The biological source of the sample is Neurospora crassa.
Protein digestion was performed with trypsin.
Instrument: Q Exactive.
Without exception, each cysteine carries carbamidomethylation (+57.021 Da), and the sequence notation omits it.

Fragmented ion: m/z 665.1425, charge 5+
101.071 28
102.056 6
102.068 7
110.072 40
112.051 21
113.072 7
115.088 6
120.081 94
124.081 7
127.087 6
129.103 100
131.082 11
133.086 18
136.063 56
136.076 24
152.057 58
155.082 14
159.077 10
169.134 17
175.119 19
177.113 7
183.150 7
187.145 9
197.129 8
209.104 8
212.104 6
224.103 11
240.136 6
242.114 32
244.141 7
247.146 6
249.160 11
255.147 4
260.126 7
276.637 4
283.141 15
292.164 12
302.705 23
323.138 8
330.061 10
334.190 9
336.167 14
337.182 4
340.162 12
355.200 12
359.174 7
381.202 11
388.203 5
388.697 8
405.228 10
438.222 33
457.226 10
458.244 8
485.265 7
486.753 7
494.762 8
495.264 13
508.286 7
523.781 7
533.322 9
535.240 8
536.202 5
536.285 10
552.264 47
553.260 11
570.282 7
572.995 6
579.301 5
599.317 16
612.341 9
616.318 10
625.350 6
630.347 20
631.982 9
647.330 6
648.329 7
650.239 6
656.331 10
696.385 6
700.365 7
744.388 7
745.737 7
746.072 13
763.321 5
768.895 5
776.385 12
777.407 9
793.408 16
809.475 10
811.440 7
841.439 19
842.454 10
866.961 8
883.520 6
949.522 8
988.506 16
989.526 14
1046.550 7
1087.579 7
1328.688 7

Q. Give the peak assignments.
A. imm. Q = 101.071, imm. E = 102.056, imm. H = 110.072, imm. F = 120.081, int PG-CO = 127.087, a2 = 131.082, imm. Y = 136.076, int PG = 155.082, b2 = 159.077, int PV-CO = 169.134, y1 = 175.119, int PV = 197.129, int HA = 209.104, int PN = 212.104, b3-H2O = 242.114, y2-H3PO4 = 244.141, int FV = 247.146, b3 = 260.126, y5-H3PO4^2+ = 276.637, int PGQ = 283.141, int YK = 292.164, int PVH = 334.190, int PGQG = 340.162, b4-H2O = 355.200, int PNF = 359.174, y3-H3PO4 = 381.202, int PVHA = 405.228, y4-H3PO4 = 438.222, int PNFV = 458.244, b9^2+ = 494.762, y9-H3PO4^2+ = 495.264, y10-H3PO4^2+ = 523.781, y9-H2O^2+ = 535.240, y4 = 536.202, int PGQGPV = 536.285, y5-H3PO4 = 552.264, b6-H2O = 612.341, y12-H3PO4^2+ = 616.318, b6 = 630.347, y5 = 650.239, y14-H3PO4^2+ = 700.365, b21^3+ = 745.737, b21^3+ 13C = 746.072, y6 = 763.321, y15-H3PO4^2+ = 768.895, y7-H3PO4 = 793.408, b8 = 841.439, y17-H3PO4^2+ = 866.961, b9 = 988.506, y9-H3PO4 = 989.526, y10-H3PO4 = 1046.550, b10 = 1087.579, y13-H3PO4 = 1328.688

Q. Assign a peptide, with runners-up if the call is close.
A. GTTLKEPNFVLYKPVHAPGQGPVQLNGHS[+79.9663]R, very high, 99%